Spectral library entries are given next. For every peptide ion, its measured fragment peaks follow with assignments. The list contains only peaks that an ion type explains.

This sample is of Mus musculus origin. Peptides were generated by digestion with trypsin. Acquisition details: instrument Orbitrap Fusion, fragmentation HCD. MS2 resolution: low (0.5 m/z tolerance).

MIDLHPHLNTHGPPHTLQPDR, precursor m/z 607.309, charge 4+
175.14 ; intensité 34 <y1>,
217.19 ; intensité 100 <a2>,
245.13 ; intensité 20 <b2>,
360.19 ; intensité 24 <b3>,
387.19 ; intensité 22 <y3>,
419.18 ; intensité 12 <y11+++>,
479.32 ; intensité 9 <b8++>,
530.86 ; intensité 32 <y9++>,
559.38 ; intensité 35 <y10++>,
574.35 ; intensité 72 <y15+++>,
728.23 ; intensité 85 <y19+++>,
735.23 ; intensité 21 <y13++>,
765.80 ; intensité 34 <y20+++>,
860.65 ; intensité 19 <y15++>,
900.21 ; intensité 22 <b16++ or y16-H2O++>,
909.21 ; intensité 96 <y16++>,
963.51 ; intensité 11 <y8>,
964.46 ; intensité 9 <y8 13C>,
1060.55 ; intensité 12 <y9>,
1117.61 ; intensité 13 <y10>,
1118.66 ; intensité 7 <y10 13C>,
1172.60 ; intensité 2 <b10>,
1254.57 ; intensité 3 <y11>
Confidence in the match: confident, 99%